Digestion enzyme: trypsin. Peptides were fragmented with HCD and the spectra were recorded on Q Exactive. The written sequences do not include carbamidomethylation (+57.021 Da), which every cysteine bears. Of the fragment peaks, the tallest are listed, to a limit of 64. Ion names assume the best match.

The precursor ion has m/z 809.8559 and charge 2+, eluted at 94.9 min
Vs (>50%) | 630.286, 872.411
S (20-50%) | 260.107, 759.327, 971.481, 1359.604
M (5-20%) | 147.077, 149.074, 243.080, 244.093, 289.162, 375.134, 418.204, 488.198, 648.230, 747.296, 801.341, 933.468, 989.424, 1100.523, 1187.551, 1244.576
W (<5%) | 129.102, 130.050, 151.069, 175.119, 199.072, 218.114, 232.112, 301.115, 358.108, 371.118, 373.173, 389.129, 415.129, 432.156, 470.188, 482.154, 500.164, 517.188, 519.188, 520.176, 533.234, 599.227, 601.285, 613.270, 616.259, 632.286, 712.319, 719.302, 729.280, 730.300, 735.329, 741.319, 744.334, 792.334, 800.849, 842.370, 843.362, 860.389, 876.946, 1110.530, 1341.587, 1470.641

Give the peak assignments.
ion	m/z
y1 +R	175.119
y2 +N	289.162
y3 +E	418.204
y4 +D	533.234
y5 +P	630.286
y6 +E	759.327
y7 +L	872.411
y8 +V	971.481
y9 +E	1100.523
y10 +S	1187.551
y11 +G	1244.576
y12 +D	1359.604
y13^2 +Q	744.334
b2 +MQ	260.107
b3 +D	375.134
b4 +G	432.156
b5 +S	519.188
b6 +E	648.230
b7 +V	747.296
b8 +L	860.389
b9 +E	989.424
y6-H2O	741.319
y12-H2O	1341.587
y13-NH3	1470.641
y13-H2O^2	735.329
b2-NH3	243.080
b3-NH3	358.108
b4-NH3	415.129
b7-H2O	729.280
b8-H2O	842.370
b8-NH3	843.362
a2	232.112
a7	719.302
parent-H2O^2	800.849
parent-NH3^2	801.341
int. QD	244.093
int. QDG	301.115
int. GSEV	373.173
int. DGSE	389.129

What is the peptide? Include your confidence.
MQDGSEVLEPDENR - high, 99%

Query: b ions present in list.
b2, b3, b4, b5, b6, b7, b8 and b9.